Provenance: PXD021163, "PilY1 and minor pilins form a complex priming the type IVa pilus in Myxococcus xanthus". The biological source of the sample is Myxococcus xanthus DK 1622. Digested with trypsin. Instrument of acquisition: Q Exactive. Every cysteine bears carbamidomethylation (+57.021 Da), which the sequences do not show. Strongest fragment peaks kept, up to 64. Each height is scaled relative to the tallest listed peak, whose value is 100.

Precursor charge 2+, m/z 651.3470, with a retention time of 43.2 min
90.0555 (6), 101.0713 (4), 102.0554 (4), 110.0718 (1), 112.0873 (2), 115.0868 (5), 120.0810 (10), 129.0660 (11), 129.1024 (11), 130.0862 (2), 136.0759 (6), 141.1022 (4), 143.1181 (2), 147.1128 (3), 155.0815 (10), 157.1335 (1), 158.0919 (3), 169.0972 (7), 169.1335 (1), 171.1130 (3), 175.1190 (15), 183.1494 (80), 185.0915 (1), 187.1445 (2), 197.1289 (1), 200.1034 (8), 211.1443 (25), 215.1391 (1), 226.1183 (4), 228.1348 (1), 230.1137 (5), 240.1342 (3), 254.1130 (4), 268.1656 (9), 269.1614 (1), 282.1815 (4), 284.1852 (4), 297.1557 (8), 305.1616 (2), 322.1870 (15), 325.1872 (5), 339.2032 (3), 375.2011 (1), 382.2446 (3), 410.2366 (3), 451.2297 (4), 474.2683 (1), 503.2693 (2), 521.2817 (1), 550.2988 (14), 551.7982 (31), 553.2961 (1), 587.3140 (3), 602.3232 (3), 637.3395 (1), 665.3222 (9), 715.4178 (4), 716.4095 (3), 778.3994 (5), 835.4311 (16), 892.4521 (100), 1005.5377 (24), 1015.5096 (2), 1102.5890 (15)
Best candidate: AGAPIGGLDVEFR [almost certain]
Formula: C58H92N16O18; Bond coverage: 10 of 12; Measured neutral mass: 1300.679 Da
Peaks accounted for: 101.0713 (a2) | 102.0554 (immonium E) | 112.0873 (immonium R-NH3) | 120.0810 (immonium F) | 129.0660 (b2) | 141.1022 (internal-AP-CO) | 143.1181 (internal-IG-CO) | 158.0919 (y1-NH3) | 169.0972 (internal-AP) | 171.1130 (internal-IG) | 175.1190 (y1) | 183.1494 (internal-PI-CO) | 200.1034 (b3) | 211.1443 (internal-PI) | 226.1183 (internal-GAP) | 228.1348 (internal-IGG) | 268.1656 (internal-PIG) | 269.1614 (a4) | 282.1815 (internal-API) | 297.1557 (b4) | 305.1616 (y2-NH3) | 322.1870 (y2) | 325.1872 (internal-PIGG) | 339.2032 (internal-GAPI) | 382.2446 (a5) | 410.2366 (b5) | 451.2297 (y3) | 503.2693 (y9^2) | 550.2988 (y4) | 551.7982 (y10^2) | 553.2961 (internal-PIGGLD) | 587.3140 (y11^2) | 665.3222 (y5) | 835.4311 (y7) | 892.4521 (y8) | 1005.5377 (y9) | 1102.5890 (y10)